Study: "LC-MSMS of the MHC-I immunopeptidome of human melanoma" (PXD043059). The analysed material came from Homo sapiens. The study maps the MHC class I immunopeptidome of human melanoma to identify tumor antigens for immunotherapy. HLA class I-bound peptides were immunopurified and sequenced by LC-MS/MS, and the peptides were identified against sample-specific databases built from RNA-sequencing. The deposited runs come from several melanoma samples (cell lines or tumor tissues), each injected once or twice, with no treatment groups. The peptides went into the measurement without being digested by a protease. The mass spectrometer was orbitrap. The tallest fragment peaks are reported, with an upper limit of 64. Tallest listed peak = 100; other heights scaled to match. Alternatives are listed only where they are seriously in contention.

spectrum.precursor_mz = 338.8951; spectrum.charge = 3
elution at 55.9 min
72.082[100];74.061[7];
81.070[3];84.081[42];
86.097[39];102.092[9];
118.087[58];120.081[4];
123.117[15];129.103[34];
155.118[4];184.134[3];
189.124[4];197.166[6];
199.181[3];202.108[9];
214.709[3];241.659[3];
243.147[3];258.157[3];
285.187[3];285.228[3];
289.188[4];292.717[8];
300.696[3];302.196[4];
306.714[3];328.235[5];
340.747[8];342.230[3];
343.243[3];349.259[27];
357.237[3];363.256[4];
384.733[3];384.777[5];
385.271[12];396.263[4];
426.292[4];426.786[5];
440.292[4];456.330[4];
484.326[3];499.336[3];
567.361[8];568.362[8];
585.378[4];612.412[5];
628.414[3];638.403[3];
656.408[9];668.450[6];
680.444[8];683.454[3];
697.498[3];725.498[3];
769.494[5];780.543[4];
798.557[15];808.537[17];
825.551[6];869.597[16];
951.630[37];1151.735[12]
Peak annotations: 72.08 is imm(V); 74.06 is imm(T); 84.08 is imm(K-17); 86.10 is imm(L/I); 118.09 is y1; 189.12 is y2; 241.66 is b4-17^2; 306.71 is b5^2; 363.26 is b6^2; 440.29 is b8-18^2; 484.33 is internal ITRL; 499.34 is b4; 612.41 is b5; 725.50 is b6; 808.54 is b7-18
Possible peptides:
- KITRLITAV [99%]
PTMs: none
Formula: C46H87N13O12
Calculated mass: 1013.6597 Da
Precursor error: +3.7 ppm
Matched intensity: 45%
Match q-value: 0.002
Neutral mass: 1013.663 Da
Stretches of unproven order: K1-R4